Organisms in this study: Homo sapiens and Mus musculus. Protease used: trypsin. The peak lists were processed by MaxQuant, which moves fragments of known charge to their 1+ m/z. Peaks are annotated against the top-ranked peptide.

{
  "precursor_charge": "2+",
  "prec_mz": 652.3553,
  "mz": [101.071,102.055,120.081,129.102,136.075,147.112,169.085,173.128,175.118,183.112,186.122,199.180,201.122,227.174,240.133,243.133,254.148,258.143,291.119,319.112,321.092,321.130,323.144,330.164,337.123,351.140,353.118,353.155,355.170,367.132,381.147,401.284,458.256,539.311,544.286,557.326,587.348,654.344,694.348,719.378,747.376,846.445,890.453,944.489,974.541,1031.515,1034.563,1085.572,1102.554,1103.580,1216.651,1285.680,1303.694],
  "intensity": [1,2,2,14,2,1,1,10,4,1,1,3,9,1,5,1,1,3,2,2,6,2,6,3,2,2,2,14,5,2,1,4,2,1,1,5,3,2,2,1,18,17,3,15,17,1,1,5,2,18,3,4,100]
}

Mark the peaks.
y1: 175.118
y3: 401.284
y5: 587.348
y6: 747.376
y7: 846.445
y8: 974.541
y9: 1103.580
b2: 201.122
b3: 330.164
b4: 458.256
b5: 557.326
y9-H2O: 1085.572
b2-H2O: 183.112
b5-H2O: 539.311
a2: 173.128
prec: 1303.694
immonium E: 102.055

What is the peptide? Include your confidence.
1) SLEKVC[+57.0215]ADLIR (almost certain, 99%)

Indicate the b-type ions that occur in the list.
b2, b3, b4 and b5.

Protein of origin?
Small ribosomal subunit protein uS10 (RPS20, P60866, Homo sapiens), residues 31 to 41.